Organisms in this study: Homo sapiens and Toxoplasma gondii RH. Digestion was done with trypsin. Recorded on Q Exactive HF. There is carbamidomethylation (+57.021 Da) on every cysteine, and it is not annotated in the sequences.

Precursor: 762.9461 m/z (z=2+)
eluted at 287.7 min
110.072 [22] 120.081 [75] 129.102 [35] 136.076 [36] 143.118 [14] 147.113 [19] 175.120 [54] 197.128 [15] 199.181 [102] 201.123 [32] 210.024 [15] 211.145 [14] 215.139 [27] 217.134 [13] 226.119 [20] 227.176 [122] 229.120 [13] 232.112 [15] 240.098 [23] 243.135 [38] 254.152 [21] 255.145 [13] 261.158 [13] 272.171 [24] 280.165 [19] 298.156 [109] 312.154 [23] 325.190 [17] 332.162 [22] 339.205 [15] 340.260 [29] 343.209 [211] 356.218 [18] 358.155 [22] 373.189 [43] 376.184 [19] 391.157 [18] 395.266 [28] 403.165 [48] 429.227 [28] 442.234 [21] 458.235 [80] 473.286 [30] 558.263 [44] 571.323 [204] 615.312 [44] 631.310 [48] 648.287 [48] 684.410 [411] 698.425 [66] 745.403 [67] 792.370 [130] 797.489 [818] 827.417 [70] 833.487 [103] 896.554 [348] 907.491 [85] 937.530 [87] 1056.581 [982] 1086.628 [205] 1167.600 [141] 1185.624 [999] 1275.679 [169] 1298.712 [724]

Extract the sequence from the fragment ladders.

The 2+ precursor ion, m/z 762.9461, has neutral mass 1523.878 Da.

y ions: C-terminus first, starting mass water plus a proton (19.018):
y1 175.120: +156.102 = R
y2 272.171: +97.051 = P
y3 343.209: +71.038 = A
y4 458.235: +115.026 = D
y5 571.323: +113.088 = L/I
y6 684.410: +113.087 = L/I
y7 797.489: +113.079 = L/I
y8 896.554: +99.065 = V
y9 1056.581: +160.027 = C(+57.02)
y10 1185.624: +129.043 = E
y11 1298.712: +113.088 = L/I
How far from the last y ion to MH+? 226.17 = possibly L/I + L/I

The b series is read from the N-terminus and starts from a proton (1.007):
b2 227.176: +226.169 = possibly L/I + L/I
b3 340.260: +113.084 = L/I

What the steps support is <226.169>LECVLLLDAPR; they leave the rest open. Leu and Ile weigh the same, so both are written L.

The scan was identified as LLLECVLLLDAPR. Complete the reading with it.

226.169 = LL (calculated 226.168)
Its calculated mass is 1523.875 Da, and the precursor gives 1523.878.

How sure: secure
Matched peaks: y1+ 175.120; y2+ 272.171; y3+ 343.209; y4+ 458.235; y5+ 571.323; y6+ 684.410; y7+ 797.489; y8+ 896.554; y9+ 1056.581; y10+ 1185.624; y11+ 1298.712; b2+ 227.176; b3+ 340.260; y2-NH3+ 255.145; a2+ 199.181; internal LD-CO 201.123; internal LE-CO 215.139; internal LD 229.120; internal LE 243.135; internal LLE 356.218; internal CVL 373.189; internal LEC 403.165